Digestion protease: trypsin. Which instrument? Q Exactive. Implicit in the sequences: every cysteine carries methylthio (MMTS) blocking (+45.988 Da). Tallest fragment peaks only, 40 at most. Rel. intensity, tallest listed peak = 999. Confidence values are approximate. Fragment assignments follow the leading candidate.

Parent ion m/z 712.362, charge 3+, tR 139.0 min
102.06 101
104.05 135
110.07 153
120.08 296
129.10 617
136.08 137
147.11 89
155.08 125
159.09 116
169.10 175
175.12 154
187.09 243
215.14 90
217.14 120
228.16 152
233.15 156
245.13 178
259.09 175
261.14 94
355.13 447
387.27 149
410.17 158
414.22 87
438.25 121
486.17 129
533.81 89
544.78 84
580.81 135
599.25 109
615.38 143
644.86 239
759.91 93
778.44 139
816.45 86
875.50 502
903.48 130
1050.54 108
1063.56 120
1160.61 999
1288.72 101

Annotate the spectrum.
y_1 +R: 175.12
y_3 +LV: 387.27
y_5 +LD: 615.38
y_6 +Y: 778.44
y_7 +P: 875.50
y_7²⁺: 438.25
y_9 +GM: 1063.56
y_10 +P: 1160.61
y_10²⁺: 580.81
y_11 +K: 1288.72
y_11²⁺: 644.86
y_13²⁺ +MV: 759.91
y_14²⁺ +L: 816.45
b_4-H2O: 355.13
b_5-H2O: 486.17
b_6-H2O: 599.25
a_1: 102.06
int(ML-CO): 217.14
int(ML): 245.13
int(KPGM): 414.22
imm(M): 104.05
imm(Y): 136.08

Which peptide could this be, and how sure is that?
EGADMLMVKPGMPYLDLVR
Confidence: 0.99
Close rivals: none

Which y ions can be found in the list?
y1, y3, y5, y6, y7, y9, y10, y11, y13 and y14.

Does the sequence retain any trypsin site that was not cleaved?
None.